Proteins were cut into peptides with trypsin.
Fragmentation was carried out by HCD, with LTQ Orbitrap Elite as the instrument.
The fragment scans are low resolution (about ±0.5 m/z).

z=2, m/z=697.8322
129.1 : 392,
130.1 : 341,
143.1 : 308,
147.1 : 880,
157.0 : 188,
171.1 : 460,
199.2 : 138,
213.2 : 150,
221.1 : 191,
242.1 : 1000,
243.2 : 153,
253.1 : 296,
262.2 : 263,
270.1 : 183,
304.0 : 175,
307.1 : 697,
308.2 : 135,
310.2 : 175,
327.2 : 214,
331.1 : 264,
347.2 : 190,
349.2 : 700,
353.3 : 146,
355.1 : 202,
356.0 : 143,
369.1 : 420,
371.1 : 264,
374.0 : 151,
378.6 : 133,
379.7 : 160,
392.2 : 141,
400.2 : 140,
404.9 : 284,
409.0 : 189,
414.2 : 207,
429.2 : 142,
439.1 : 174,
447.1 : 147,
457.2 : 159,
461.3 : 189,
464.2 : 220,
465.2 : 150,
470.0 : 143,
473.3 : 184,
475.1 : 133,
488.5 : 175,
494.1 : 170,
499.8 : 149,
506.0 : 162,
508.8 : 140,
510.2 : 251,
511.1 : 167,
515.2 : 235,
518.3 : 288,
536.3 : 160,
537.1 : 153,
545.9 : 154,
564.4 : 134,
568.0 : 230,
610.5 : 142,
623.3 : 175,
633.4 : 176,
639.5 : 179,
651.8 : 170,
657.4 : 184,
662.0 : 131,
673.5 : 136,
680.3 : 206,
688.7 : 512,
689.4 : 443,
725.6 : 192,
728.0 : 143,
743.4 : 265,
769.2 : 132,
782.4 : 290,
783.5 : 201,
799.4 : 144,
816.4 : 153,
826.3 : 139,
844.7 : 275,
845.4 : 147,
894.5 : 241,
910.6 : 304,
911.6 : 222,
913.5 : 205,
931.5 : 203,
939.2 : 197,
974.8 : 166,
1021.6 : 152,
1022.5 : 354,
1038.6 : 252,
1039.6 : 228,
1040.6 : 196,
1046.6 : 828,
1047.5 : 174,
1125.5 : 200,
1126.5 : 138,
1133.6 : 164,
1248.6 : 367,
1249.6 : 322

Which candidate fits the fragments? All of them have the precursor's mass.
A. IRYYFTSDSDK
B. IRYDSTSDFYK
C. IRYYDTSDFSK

Pick A, IRYYFTSDSDK. Matched b and y ions: 14 for A, 8 for B and 7 for C.

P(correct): 0.99
Peak identities: {"y1-H2O": 129.1, "y1": 147.1, "a2": 242.1, "y2": 262.2, "b2": 270.1, "y3": 349.2, "y4": 464.2, "precursor-H2O²⁺": 688.7, "b5": 743.4, "y7-NH3": 782.4, "y7": 799.4, "b7-H2O": 913.5, "b7": 931.5, "b8": 1046.6, "b8 iso1": 1047.5, "y9": 1125.5, "y9 iso1": 1126.5, "b9": 1133.6, "b10": 1248.6, "b10 iso1": 1249.6}